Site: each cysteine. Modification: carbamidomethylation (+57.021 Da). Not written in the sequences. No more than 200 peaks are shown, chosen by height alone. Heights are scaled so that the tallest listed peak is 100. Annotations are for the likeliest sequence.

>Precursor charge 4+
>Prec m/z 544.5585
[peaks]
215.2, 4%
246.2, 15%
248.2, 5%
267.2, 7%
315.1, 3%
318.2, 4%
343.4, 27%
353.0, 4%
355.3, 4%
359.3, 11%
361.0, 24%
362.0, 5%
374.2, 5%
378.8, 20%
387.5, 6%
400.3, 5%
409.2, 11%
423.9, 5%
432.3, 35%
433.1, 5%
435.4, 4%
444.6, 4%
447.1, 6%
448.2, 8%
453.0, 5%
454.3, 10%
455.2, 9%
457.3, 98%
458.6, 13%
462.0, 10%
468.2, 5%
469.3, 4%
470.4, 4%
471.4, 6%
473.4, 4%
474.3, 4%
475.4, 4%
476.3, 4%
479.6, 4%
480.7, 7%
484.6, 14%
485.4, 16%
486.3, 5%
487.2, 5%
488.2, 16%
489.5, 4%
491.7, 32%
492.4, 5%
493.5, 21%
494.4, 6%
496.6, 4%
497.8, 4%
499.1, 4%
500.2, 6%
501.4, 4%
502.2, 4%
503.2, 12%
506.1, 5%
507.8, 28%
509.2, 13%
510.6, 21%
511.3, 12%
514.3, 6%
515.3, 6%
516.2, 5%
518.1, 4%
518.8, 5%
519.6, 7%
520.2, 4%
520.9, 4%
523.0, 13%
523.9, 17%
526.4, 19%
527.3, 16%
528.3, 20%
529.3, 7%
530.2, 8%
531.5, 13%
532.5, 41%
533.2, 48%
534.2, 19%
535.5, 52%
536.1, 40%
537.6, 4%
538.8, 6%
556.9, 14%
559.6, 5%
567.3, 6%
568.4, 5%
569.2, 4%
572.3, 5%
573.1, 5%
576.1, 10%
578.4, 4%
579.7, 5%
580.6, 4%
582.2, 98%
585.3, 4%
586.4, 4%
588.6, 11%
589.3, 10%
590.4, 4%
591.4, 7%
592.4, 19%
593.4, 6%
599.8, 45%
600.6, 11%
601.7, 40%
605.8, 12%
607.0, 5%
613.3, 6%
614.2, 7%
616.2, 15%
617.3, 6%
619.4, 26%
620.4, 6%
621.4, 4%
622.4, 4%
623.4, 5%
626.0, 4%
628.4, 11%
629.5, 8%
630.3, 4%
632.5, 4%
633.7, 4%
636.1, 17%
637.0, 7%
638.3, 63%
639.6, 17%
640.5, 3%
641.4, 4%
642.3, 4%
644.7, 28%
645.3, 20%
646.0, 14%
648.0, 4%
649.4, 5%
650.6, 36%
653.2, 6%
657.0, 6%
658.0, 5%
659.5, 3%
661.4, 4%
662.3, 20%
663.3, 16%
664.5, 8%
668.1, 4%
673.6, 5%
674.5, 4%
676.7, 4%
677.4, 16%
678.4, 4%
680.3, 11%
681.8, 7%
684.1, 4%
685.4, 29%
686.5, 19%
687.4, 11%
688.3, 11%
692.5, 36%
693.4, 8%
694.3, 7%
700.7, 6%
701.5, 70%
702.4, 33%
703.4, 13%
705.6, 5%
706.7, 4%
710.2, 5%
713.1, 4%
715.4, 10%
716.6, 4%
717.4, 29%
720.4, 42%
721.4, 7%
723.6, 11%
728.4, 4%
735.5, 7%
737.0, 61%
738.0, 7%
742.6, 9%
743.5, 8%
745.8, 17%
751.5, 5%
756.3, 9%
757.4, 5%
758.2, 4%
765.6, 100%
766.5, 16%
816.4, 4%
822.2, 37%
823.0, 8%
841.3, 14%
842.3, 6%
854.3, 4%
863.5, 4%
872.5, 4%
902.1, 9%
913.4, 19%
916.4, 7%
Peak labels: 246.2 y2, 432.3 y4, 533.2 y5, 355.3 b3, 680.3 b6, 601.7 b11++, 701.5 b13++, 737.0 b14++, 491.7 b14+++, 765.6 b15++, 822.2 b16++, 582.2 b17+++, 433.1 y4 M+1, 534.2 y5 M+1
Potential peptides:
1) KIIPIDDHIGVSIAGLTADAR | secure
Modifications: none; Molecular formula: C96H163N27O30; Precursor error: -0.5 ppm; Matched intensity: 22%; Backbone bonds with an ion: 9 of 20; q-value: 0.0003

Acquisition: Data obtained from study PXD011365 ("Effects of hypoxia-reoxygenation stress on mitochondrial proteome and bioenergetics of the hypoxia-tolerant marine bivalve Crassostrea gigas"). Organism: Magallana gigas. Conditions of this sample: material: gill mitochondria; extract: phosphoprotein-enriched mitochondrial proteins. The sample was digested using trypsin. Fragment m/z values are accurate only to about 0.5.